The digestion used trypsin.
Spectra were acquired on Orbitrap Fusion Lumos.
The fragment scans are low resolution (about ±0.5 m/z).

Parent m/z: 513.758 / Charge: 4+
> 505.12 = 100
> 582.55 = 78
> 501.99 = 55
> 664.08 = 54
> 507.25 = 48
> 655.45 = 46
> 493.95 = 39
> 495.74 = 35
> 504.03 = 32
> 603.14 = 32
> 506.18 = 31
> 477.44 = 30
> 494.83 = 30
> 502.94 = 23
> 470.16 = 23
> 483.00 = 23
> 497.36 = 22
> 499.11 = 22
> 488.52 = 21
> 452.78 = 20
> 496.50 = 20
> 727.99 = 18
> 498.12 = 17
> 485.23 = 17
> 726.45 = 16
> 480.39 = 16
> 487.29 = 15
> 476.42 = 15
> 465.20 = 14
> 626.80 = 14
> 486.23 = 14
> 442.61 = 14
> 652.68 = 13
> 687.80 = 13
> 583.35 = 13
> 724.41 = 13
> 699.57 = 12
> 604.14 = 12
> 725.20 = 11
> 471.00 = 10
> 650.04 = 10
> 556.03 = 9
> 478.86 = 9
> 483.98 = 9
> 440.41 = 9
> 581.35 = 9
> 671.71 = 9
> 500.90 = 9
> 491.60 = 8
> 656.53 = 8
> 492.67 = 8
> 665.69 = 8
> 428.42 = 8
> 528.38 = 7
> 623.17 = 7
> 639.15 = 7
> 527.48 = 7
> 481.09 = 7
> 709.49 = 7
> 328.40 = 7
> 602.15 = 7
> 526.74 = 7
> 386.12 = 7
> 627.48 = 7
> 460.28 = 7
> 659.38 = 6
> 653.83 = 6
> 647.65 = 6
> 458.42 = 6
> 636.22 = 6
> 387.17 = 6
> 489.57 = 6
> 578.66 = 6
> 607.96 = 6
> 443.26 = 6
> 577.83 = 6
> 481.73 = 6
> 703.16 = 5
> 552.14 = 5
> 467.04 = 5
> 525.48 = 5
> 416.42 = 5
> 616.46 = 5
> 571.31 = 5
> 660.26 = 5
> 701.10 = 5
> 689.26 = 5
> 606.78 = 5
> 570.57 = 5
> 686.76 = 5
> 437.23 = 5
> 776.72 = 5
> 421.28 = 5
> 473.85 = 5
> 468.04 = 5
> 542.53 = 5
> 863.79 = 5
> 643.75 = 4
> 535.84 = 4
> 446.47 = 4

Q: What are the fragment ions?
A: 440.41: y3, 507.25: b4, 527.48: y4, 581.35: y5-NH3, 582.55: b10^2, 655.45: y6, 656.53: y6 13C, 664.08: b11^2, 699.57: b12^2, 726.45: y7, 727.99: b13^2

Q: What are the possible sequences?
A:
#1 RPRPQADEVNYAGASHQR (probable, 95%)

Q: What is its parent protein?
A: Uncharacterized protein TPLc-1 (TPLc-1, D8R9N4), residues 307 to 324 (not unique: other genes encoding it, 1).

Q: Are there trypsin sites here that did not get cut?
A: None were missed.

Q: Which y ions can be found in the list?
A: y3, y4, y6 and y7.